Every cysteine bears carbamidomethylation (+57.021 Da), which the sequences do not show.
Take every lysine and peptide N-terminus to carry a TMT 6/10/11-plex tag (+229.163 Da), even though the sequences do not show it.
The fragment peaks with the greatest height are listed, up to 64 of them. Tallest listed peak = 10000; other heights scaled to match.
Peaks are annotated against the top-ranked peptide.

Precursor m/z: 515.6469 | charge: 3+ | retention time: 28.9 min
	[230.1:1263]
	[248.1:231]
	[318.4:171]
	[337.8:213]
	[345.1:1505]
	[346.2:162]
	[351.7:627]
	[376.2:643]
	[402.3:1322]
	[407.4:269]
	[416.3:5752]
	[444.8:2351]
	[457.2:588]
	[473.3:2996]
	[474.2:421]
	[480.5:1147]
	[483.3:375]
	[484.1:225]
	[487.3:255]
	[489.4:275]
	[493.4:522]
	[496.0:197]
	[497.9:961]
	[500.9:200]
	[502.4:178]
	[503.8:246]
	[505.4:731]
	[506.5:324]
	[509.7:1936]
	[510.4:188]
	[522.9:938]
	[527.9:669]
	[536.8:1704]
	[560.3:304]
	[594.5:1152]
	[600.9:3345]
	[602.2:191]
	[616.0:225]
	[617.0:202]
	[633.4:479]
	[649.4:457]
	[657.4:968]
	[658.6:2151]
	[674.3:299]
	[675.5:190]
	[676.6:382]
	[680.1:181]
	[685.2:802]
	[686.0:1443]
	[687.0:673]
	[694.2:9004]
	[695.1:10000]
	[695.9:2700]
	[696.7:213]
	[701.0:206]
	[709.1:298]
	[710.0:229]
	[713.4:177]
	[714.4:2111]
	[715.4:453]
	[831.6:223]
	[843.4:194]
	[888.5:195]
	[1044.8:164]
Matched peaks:
y1+ +K: 376.2
y2+ +P: 473.3
y3+ +S: 560.3
y4+ +P: 657.4
y5+ +G: 714.4
y7++ +KE: 600.9
b1+ +D: 345.1
b2++ +K: 351.7
b3+ +E: 831.6
b3++: 416.3
b4+ +G: 888.5
b4++: 444.8
b5++ +P: 493.4
b6++ +S: 536.8
p-H2O+++: 509.7
y2+ isotope: 474.2
y5+ isotope: 715.4
Best match: DKEGPSPK, probability 0.99
Calculated monoisotopic mass: 1543.9178 Da | Share of listed intensity explained: 38% | Bonds covered: 7 of 7 | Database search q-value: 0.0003 | Protein's organism: Homo sapiens | Residues whose order the peaks leave open: none

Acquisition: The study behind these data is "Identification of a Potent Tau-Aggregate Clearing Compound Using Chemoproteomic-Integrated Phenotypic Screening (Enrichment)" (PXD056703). Species: Homo sapiens. Conditions of this sample: strain: SH-SY5Y; material: cell lysate; extract: streptavidin enrichment of probe-labelled proteins. Protein cleavage by trypsin. Peptides were fragmented with CID and the spectra were recorded on Orbitrap Fusion Lumos. Expect fragment mass errors of up to 0.5 m/z.